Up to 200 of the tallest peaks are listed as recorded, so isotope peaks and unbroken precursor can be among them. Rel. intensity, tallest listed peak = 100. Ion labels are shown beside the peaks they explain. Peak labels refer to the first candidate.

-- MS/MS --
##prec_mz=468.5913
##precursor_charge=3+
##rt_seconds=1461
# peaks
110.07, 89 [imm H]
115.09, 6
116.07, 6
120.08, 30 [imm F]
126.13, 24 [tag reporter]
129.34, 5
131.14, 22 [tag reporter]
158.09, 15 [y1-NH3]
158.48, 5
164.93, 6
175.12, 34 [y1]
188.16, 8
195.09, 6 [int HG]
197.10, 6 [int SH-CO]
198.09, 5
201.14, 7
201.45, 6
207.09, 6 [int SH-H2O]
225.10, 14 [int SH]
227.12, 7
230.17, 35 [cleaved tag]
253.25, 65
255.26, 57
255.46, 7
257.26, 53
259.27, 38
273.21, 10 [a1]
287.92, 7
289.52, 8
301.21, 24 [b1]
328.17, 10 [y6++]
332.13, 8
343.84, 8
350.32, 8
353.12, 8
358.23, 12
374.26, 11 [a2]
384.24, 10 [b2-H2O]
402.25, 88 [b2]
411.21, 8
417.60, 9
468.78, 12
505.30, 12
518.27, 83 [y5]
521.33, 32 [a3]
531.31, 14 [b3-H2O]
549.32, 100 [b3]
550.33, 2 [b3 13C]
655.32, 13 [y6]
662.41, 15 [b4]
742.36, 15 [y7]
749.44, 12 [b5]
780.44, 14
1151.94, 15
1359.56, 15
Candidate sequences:
1. (+229.16)-ATFISHGNTAR: 99%
Formula: C58[13C]4H99N18[15N]O18
Error: +0.0 ppm
Bonds covered: 7 of 10
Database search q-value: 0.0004
From protein: Acyl-[acyl-carrier-protein] desaturase (KIW84_073101, A0A9D4ZWV4)
Protein's organism: Pisum sativum

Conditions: Species: Lathyrus oleraceus subsp. oleraceus. Recorded for this sample: material: seed protein isolate. Digestion: trypsin. Which instrument? Q Exactive.